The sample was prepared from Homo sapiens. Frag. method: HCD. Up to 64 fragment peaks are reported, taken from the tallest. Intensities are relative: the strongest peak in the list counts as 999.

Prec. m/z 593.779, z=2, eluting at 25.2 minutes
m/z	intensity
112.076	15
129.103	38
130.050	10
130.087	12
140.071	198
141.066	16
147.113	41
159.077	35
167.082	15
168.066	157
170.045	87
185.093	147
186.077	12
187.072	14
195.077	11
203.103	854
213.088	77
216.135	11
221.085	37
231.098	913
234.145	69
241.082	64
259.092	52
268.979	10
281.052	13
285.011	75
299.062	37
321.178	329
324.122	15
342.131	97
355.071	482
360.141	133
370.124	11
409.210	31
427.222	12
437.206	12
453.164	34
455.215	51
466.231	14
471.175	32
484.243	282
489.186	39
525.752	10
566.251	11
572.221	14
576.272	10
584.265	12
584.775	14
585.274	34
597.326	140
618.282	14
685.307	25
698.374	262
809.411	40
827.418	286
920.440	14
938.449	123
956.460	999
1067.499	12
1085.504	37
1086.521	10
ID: TEEETLYSSK
Match probability: 99%
Explained intensity: 75%
Measured neutral mass: 1185.543 Da
Matched peaks:
112.076	15	unassigned
129.103	38	y1-H2O
130.050	10	unassigned
130.087	12	y1-NH3
140.071	198	unassigned
141.066	16	unassigned
147.113	41	y1
159.077	35	unassigned
167.082	15	unassigned
168.066	157	unassigned
170.045	87	unassigned
185.093	147	unassigned
186.077	12	unassigned
187.072	14	unassigned
195.077	11	unassigned
203.103	854	a2
213.088	77	b2-H2O
216.135	11	y2-H2O
221.085	37	unassigned
231.098	913	b2
234.145	69	y2
241.082	64	int. EE-H2O
259.092	52	int. EE
268.979	10	unassigned
281.052	13	unassigned
285.011	75	unassigned
299.062	37	unassigned
321.178	329	y3
324.122	15	unassigned
342.131	97	b3-H2O
355.071	482	unassigned
360.141	133	b3
370.124	11	unassigned
409.210	31	unassigned
427.222	12	unassigned
437.206	12	unassigned
453.164	34	unassigned
455.215	51	unassigned
466.231	14	y4-H2O
471.175	32	b4-H2O
484.243	282	y4
489.186	39	b4
525.752	10	unassigned
566.251	11	unassigned
572.221	14	b5-H2O
576.272	10	unassigned
584.265	12	unassigned
584.775	14	p-H2O++
585.274	34	unassigned
597.326	140	y5
618.282	14	unassigned
685.307	25	b6-H2O
698.374	262	y6
809.411	40	y7-H2O
827.418	286	y7
920.440	14	unassigned
938.449	123	y8-H2O
956.460	999	y8
1067.499	12	y9-H2O
1085.504	37	y9
1086.521	10	unassigned